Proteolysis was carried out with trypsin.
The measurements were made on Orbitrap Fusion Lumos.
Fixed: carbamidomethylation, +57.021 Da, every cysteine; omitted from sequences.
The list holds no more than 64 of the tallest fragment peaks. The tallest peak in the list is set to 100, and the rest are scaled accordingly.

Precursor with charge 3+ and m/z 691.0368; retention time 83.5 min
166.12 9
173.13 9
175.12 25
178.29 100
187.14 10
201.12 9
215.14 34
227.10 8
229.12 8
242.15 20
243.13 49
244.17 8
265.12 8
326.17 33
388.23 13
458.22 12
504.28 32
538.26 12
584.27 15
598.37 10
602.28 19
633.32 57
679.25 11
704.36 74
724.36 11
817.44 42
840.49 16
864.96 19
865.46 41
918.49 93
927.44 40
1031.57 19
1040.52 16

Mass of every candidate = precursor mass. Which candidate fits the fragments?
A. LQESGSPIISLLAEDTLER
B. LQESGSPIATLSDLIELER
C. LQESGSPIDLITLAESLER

Candidate C, LQESGSPIDLITLAESLER. Per candidate, the matched b and y ions number 5 for A, 4 for B and 12 for C.

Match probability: 0.99
Assignments:
int. SL-28	173.13
y1	175.12
int. IT-28	187.14
int. SL	201.12
int. IT	215.14
int. ID	229.12
b2	242.15
int. LE	243.13
int. PID	326.17
b4	458.22
y4	504.28
b6-18	584.27
b6	602.28
y5	633.32
y6	704.36
y7	817.44
y8	918.49
b9	927.44
y9	1031.57
b10	1040.52